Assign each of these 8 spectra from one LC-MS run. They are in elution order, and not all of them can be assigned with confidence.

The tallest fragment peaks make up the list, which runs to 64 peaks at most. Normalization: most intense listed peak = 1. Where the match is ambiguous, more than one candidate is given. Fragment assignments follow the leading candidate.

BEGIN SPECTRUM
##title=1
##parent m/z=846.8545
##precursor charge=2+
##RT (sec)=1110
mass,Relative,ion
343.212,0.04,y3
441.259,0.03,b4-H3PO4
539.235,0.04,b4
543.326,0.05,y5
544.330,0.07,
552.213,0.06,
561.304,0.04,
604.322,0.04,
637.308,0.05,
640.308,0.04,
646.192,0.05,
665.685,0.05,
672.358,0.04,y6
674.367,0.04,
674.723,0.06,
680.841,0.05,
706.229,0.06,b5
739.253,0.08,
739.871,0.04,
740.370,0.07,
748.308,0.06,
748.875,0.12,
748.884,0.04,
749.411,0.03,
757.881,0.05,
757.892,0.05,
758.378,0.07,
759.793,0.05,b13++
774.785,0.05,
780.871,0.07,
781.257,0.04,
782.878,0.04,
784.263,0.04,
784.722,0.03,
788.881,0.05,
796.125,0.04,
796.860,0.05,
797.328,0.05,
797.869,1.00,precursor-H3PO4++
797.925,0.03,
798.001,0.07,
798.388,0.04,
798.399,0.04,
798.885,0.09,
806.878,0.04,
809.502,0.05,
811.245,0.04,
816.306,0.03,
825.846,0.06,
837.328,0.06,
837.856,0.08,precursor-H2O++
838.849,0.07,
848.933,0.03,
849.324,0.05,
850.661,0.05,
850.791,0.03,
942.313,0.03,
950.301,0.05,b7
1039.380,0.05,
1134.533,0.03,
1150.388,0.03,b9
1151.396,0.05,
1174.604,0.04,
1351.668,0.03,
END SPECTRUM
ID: KRS[+79.9663]SS[+79.9663]EDAESLAPR, 55%; or KRSS[+79.9663]S[+79.9663]EDAESLAPR, 40%
The doubt is over which residue is modified.
Source protein: La-related protein 7 (LARP7, Q4G0J3); Precursor neutral mass: 1691.694 Da

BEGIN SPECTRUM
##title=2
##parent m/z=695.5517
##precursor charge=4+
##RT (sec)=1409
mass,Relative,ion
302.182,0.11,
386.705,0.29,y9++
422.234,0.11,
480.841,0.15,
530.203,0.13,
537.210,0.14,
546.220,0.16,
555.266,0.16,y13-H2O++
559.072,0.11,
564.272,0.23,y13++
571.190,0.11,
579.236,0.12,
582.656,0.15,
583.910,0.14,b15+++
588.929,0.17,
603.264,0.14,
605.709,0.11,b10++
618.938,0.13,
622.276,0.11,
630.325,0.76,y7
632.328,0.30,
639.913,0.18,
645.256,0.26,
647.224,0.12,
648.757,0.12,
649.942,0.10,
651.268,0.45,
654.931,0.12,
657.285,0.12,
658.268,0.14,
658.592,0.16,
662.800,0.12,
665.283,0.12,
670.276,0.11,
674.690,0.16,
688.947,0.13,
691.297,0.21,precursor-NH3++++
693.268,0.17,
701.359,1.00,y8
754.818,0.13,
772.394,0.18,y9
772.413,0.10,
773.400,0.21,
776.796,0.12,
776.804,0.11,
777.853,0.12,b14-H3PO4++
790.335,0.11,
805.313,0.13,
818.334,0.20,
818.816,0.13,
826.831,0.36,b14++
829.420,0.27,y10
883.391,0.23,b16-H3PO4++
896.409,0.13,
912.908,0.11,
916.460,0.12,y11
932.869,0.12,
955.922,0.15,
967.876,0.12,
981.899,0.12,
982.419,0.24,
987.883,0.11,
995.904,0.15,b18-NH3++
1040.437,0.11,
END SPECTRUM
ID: S[+79.9663]RS[+79.9663]HTSEGAHLDITPNSGAAGNSAGPK, 30%; or S[+79.9663]RSHTS[+79.9663]EGAHLDITPNSGAAGNSAGPK, 25%; or S[+79.9663]RSHT[+79.9663]SEGAHLDITPNSGAAGNSAGPK, 10%; or SRS[+79.9663]HTS[+79.9663]EGAHLDITPNSGAAGNSAGPK, 10%; or anything else, 25%
The doubt is over which residue is modified.
Precursor neutral mass: 2778.178 Da

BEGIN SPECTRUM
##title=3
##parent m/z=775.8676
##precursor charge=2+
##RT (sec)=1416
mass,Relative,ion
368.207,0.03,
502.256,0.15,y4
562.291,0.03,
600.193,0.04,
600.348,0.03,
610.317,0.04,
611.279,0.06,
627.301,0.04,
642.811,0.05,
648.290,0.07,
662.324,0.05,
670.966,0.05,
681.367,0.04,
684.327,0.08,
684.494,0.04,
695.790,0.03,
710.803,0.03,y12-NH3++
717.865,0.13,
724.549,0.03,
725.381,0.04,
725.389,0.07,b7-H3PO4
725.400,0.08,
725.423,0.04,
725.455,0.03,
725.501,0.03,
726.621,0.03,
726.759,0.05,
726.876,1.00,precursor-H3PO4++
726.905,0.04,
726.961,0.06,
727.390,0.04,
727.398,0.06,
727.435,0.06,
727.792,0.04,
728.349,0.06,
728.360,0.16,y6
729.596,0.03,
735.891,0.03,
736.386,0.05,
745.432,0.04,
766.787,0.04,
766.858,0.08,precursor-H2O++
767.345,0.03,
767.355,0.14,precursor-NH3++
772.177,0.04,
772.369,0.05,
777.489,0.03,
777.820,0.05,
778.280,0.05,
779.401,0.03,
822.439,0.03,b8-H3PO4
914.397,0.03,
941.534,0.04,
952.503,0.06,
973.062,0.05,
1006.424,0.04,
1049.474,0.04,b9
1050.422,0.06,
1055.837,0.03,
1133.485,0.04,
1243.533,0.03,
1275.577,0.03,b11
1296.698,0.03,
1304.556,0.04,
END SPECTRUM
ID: LRLDTGS[+79.9663]PEPETR, 80%; or LRLDT[+79.9663]GSPEPETR, 10%
The doubt is over which residue is modified.
Source protein: Little elongation complex subunit 1 (ICE1, Q9Y2F5); Precursor neutral mass: 1549.721 Da

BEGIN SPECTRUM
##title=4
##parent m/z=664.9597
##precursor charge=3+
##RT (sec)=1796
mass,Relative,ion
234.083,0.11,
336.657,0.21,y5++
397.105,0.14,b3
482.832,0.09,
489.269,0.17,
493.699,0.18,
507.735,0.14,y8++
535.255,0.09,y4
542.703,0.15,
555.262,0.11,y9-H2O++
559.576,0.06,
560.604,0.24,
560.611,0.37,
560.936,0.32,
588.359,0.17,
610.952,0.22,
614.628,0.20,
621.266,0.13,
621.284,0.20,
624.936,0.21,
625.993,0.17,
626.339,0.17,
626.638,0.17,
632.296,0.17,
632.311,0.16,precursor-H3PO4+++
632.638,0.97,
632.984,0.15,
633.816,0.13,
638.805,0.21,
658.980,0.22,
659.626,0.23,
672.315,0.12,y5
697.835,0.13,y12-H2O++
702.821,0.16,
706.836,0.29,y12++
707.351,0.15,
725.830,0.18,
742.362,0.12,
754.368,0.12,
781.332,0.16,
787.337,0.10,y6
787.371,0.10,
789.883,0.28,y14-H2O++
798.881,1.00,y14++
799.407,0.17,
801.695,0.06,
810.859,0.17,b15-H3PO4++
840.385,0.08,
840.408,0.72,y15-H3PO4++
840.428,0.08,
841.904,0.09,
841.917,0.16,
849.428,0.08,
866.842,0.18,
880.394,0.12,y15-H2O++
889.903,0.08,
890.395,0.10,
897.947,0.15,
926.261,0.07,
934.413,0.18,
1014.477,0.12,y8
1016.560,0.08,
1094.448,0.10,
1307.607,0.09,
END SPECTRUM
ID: SQT[+79.9663]PSPSTLNIDHMEQK, 60%; or SQTPS[+79.9663]PSTLNIDHMEQK, 15%; or S[+79.9663]QTPSPSTLNIDHMEQK, 5%; or anything else, 20%
The doubt is over which residue is modified.
Precursor neutral mass: 1991.857 Da

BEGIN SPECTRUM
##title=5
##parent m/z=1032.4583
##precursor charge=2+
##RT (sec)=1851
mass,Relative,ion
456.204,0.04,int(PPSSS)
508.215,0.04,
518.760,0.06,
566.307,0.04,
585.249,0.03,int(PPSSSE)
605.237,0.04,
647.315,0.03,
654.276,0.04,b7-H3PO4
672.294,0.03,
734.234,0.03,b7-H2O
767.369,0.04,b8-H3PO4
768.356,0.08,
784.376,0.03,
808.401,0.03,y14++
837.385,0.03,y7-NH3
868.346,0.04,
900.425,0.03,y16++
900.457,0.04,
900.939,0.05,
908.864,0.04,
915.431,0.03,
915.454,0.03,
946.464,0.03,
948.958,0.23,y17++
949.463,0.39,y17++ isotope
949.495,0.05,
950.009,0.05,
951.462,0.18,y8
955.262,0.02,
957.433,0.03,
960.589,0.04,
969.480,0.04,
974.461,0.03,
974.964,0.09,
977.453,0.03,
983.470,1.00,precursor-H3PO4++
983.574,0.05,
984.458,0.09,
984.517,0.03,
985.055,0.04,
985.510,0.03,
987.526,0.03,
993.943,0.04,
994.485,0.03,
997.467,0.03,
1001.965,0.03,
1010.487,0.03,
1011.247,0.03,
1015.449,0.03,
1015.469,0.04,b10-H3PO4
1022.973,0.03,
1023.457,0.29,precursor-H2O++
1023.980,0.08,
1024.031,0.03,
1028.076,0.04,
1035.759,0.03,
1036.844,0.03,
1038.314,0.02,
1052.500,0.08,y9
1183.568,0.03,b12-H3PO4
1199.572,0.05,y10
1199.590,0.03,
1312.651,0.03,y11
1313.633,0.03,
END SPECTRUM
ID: S[+79.9663]PPSSSEIFTPAHEENVR, 90%
Backbone bonds with an ion: 7 of 17; Source protein: Mapk-regulated corepressor-interacting protein 1 (MCRIP1, C9JLW8); Precursor neutral mass: 2062.902 Da; Stretches of unproven order: P3-S4, S5-E7, P11-R18

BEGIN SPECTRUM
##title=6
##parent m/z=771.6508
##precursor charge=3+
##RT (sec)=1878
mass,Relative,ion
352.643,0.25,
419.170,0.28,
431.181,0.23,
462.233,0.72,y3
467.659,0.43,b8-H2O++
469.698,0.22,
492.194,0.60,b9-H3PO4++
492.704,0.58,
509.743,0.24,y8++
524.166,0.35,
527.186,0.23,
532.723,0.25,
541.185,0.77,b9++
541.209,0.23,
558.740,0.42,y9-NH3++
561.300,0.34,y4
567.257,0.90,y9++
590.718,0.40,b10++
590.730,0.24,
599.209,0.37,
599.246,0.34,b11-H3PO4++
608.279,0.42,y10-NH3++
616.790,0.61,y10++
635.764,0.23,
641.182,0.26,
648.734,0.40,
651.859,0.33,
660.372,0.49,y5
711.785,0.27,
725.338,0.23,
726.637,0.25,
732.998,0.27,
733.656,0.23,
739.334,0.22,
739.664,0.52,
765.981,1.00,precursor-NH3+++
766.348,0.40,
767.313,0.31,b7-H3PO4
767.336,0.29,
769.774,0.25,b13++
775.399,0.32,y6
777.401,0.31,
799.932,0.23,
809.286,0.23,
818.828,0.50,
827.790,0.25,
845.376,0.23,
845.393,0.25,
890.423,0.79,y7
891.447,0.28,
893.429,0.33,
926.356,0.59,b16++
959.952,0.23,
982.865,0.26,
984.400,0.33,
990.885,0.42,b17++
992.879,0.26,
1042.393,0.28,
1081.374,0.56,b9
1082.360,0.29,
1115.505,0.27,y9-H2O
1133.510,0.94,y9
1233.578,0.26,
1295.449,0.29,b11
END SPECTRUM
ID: LM[+15.9949]HNAS[+79.9663]DSEVDQDDVVEWK, 85%; or LM[+15.9949]HNASDS[+79.9663]EVDQDDVVEWK, 10%
The doubt is over which residue is modified.
Backbone bonds with an ion: 9 of 18; Source protein: Activity-dependent neuroprotector homeobox protein (ADNP, Q9H2P0); Precursor neutral mass: 2311.931 Da; Stretches of unproven order: L1-E9, W18-K19

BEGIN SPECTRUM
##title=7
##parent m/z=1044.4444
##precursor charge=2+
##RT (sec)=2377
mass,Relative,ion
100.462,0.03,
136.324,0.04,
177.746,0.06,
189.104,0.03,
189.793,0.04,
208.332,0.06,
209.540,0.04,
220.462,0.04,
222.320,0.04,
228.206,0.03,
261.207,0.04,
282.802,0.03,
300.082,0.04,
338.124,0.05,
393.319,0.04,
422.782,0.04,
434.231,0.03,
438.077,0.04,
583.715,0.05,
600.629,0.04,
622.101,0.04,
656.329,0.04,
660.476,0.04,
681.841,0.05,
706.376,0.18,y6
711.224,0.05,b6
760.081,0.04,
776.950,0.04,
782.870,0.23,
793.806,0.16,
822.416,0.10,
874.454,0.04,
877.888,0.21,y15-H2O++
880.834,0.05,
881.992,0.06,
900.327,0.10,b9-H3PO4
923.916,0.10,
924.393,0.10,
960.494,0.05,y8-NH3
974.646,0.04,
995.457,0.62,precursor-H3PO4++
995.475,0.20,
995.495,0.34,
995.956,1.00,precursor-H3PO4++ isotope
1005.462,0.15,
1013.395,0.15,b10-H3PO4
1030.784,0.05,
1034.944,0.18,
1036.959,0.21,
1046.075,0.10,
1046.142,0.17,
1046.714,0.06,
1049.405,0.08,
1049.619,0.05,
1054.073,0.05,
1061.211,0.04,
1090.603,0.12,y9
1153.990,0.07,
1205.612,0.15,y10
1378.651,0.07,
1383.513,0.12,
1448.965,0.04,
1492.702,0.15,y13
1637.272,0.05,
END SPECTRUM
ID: DEALS[+79.9663]DGDDLRDFPSDLK, 90%
Backbone bonds with an ion: 5 of 17; Source protein: DNA repair protein complementing XP-C cells (XPC, Q01831); Precursor neutral mass: 2086.874 Da; Stretches of unproven order: D1-S5, G7-D8, L10-D12, F13-K18

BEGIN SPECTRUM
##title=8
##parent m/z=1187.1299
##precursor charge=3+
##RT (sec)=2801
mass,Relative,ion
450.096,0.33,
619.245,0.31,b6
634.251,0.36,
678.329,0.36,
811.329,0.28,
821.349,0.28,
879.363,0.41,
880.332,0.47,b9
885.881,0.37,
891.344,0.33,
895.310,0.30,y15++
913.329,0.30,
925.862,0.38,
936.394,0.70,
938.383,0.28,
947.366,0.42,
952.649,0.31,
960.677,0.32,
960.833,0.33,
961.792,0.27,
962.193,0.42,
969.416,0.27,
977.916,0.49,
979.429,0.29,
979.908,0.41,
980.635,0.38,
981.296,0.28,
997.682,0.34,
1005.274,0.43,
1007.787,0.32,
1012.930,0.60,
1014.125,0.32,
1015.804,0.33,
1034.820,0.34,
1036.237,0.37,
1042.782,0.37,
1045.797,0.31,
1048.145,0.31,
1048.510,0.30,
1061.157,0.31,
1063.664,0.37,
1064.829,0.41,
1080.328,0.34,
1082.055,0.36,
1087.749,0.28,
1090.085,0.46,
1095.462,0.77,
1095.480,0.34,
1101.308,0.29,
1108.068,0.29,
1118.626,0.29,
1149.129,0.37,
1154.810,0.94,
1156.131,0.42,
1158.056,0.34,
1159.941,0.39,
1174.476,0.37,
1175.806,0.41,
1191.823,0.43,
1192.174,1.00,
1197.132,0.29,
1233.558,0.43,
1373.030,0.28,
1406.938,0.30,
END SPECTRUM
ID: EPGGYDSSSTLMSSELETTSFFDS[+79.9663]DEDDSTSR, 20%; or EPGGYDSSSTLMSSELETTS[+79.9663]FFDSDEDDSTSR, 10%; or PEGGYDSSSTLMSSELETTSFFDS[+79.9663]DEDDSTSR, 10%; or anything else, 60%
Precursor neutral mass: 3558.368 Da

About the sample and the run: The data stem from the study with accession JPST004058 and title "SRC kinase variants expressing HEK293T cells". The origin of the sample is Homo sapiens. The sample: strain: HEK293T; material: cell lysate; extract: TiO2 phosphopeptide enrichment; genotype: GFP only (control). Enzyme: trypsin.